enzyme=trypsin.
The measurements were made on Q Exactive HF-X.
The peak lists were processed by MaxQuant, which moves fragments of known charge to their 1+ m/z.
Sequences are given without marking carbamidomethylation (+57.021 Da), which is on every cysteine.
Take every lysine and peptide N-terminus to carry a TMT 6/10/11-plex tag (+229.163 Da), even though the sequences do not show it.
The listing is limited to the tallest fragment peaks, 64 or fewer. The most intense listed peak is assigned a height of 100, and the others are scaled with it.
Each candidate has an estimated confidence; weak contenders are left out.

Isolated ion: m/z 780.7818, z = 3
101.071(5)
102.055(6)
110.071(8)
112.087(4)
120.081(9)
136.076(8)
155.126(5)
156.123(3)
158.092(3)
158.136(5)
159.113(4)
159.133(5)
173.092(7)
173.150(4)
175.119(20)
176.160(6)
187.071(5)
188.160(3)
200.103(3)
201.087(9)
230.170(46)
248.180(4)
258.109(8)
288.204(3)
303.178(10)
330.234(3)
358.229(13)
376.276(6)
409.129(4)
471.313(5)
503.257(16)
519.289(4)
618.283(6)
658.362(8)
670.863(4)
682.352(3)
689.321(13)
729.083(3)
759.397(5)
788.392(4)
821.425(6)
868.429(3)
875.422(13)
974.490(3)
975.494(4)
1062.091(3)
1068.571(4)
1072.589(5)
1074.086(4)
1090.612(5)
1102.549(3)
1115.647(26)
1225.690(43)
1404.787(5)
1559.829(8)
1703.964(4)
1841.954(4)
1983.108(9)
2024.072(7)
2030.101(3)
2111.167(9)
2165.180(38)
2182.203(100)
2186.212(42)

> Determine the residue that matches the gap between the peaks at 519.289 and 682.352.
A difference of 163.063 is observed; it matches tyrosine (Y), residue mass 163.063.

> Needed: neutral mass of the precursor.
Result 2339.324 Da; calc: (m/z − 1.00728) × 3.

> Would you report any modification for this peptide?
No reportable modification.

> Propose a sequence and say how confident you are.
QGKVEDKWYSLSGR
ID confidence: firm

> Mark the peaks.
immonium Q: 101.071
immonium E: 102.055
immonium R-NH3: 112.087
immonium Y: 136.076
y1-NH3: 158.092
y1: 175.119
tag ion: 230.170
a1: 330.234
b1: 358.229
y5: 519.289
y9++: 670.863
y6: 682.352
y7: 868.429
b6: 1115.647
y8: 1225.690
y13: 1983.108

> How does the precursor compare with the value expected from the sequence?
m/z calculated: 780.7808. Resulting error: +1.3 ppm.

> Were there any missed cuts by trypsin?
Missed sites: 2, after K3 and K7.